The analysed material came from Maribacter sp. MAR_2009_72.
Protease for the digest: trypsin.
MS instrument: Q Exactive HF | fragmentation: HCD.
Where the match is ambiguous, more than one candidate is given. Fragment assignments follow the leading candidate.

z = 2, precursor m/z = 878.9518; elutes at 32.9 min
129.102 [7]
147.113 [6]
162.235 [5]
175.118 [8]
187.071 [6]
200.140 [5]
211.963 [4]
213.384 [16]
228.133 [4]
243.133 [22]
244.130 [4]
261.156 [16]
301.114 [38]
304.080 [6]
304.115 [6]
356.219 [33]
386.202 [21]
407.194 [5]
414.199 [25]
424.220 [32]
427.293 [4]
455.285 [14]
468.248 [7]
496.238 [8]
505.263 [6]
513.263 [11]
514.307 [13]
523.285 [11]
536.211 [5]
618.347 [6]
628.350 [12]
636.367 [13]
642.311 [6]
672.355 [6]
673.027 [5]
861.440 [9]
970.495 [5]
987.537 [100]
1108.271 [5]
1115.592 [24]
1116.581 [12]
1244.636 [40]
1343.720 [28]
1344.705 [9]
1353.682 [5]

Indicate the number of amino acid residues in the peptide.
15 residues long.

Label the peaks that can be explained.
175.118 y1, 514.307 y4, 628.350 y5, 987.537 y8, 1115.592 y9, 1244.636 y10, 672.355 y11^2, 187.071 b2, 301.114 b3, 414.199 b4, 513.263 b5, 642.311 b6, 496.238 b5-17, 386.202 a4, 200.140 internal NI-28, 228.133 internal NI

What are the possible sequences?
ADNIVEQPYVNPNKR
Probability correct: 0.99
Alternatives: -

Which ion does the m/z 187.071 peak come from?
The identity of the m/z 187.071 peak is b2: the first 2 residues (AD), charge 1+.